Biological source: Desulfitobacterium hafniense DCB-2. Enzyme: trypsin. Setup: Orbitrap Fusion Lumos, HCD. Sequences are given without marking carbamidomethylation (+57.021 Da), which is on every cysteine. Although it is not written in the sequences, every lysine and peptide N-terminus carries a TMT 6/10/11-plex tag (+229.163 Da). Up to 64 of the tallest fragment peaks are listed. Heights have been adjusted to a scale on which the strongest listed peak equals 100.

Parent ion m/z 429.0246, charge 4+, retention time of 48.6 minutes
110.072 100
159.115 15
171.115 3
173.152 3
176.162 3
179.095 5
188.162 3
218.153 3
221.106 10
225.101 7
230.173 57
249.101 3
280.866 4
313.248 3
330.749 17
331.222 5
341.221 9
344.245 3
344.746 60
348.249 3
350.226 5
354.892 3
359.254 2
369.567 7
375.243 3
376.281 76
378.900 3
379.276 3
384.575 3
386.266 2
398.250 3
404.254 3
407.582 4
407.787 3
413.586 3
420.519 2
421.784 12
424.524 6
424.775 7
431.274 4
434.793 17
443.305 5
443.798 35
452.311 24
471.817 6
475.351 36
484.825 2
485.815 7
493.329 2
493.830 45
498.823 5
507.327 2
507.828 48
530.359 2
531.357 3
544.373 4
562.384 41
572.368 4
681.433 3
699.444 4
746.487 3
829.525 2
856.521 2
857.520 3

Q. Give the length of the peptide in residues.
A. Its length is 9 residues.

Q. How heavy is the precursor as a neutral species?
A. 1712.069 Da; that is (m/z − 1.00728) times 4.

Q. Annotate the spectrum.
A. 376.28 = y1 +K, 475.35 = y2 +V, 562.38 = y3 +S, 699.44 = y4 +H, 350.23 = y4++, 331.22 = b1 +T, 344.75 = b2++ +K, 443.80 = b4++ +PT, 507.83 = b5++ +Q, 384.58 = b6+++ +H, 413.59 = b7+++ +S, 359.25 = y1-NH3, 544.37 = y3-H2O, 681.43 = y4-H2O, 341.22 = y4-H2O++, 434.79 = b4-H2O++, 498.82 = b5-H2O++, 424.52 = parent-H2O++++, 424.78 = parent-NH3++++, 225.10 = internal HS, 110.07 = immonium H, 230.17 = intact tag

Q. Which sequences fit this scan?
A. {"TKPTQHSVK": "99%"}

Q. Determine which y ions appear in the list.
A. y1, y2, y3 and y4.

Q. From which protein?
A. CTP synthase (pyrG, Q24MK9), residues 189 to 197.

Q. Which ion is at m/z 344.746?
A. The peak at m/z 344.746 is the ion b2++, which here means the first 2 residues (TK), charge 2+.

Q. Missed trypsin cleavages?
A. None present.